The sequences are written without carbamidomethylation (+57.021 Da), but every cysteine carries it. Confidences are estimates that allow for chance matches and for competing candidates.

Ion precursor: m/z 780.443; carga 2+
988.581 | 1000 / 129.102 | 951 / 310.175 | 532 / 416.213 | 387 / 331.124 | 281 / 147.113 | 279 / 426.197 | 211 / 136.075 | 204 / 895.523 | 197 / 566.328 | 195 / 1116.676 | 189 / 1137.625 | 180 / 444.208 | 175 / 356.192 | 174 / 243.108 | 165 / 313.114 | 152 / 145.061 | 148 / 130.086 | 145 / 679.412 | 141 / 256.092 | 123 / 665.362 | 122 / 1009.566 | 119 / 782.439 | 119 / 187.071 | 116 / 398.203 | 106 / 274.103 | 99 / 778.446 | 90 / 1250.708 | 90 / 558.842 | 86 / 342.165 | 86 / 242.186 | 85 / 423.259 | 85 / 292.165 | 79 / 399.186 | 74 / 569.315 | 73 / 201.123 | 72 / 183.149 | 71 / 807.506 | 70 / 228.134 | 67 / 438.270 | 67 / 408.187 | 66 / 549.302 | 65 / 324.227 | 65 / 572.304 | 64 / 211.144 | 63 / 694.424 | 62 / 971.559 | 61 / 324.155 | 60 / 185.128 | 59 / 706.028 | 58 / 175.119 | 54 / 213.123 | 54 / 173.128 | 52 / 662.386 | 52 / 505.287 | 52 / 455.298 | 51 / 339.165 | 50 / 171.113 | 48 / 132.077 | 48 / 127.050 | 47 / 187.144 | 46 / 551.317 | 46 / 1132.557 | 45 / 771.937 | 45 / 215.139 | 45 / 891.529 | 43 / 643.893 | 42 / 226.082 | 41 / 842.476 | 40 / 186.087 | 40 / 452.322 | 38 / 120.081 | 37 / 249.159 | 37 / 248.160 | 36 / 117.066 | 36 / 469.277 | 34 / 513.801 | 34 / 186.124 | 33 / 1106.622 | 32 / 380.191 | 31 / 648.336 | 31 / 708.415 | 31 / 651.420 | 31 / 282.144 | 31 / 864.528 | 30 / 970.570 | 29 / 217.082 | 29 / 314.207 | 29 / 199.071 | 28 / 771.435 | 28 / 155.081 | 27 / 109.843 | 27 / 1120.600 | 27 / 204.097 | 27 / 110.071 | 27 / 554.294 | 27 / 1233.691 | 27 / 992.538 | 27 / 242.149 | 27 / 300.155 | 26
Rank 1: GSEGLKPIINQIYK - near certain
Formula: C71H118N18O21; Calculated monoisotopic mass: 1558.8719 Da; Matched intensity: 82%; Bonds covered: 12 of 13; Measured neutral mass: 1558.871 Da; Residues the ladder does not order: G1-S2
Ion assignments: a2 (117.066); b2-H2O (127.050); y1-H2O (129.102); y1-NH3 (130.086); Y immonium (136.075); b2 (145.061); y1 (147.113); internal GL (171.113); internal PI-CO (183.149); internal EG (187.071); internal SE-H2O (199.071); internal PI (211.144); internal SE (217.082); internal IN (228.134); internal QI (242.149); internal LK (242.186); internal NQ (243.108); b3-H2O (256.092); b3 (274.103); internal EGL-H2O (282.144); y2-H2O (292.165); internal EGL (300.155); y2 (310.175); b4-H2O (313.114); internal PII (324.227); b4 (331.124); internal INQ (356.192); a5 (416.213); y3 (423.259); b5-H2O (426.197); internal PIIN (438.270); b5 (444.208); internal LKPI (452.322); internal IINQ (469.277); b10++ (505.287); y4 (551.317); b6-H2O (554.294); y9++ (558.842); internal PIINQ (566.328); b11++ (569.315); b6 (572.304); y11++ (643.893); y5-NH3 (648.336); y5 (665.362); internal PIINQI (679.412); y12++ (708.415); precursor-H2O++ (771.435); precursor-H2O++ isotope (771.937); y6 (778.446); b8 (782.439); y7 (891.529); b9 (895.523); y8-NH3 (971.559); y8 (988.581); b10-NH3 (992.538); b10 (1009.566); y9 (1116.676); b11-NH3 (1120.600); b11 (1137.625); b12-NH3 (1233.691); b12 (1250.708)

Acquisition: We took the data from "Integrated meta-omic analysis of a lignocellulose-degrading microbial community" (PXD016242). Cells separated from substrate by centrifugation, bead-beating lysis, SDS-PAGE with each lane cut into 16 slices, in-gel trypsin digestion, C18 desalting; nanoLC-MS/MS on Q Exactive, 90 min gradient, data-dependent top-10, label-free quantification. Sample conditions: organism: SEM1b microbial consortium (Ruminiclostridium thermocellum, Coprothermobacter proteolyticus, Methanothermobacter thermautotrophicus and others); material: cells from culture; medium: spruce cellulose medium; time: 18 h. The digest was prepared with trypsin. Precursors were fragmented using HCD; instrument: Q Exactive.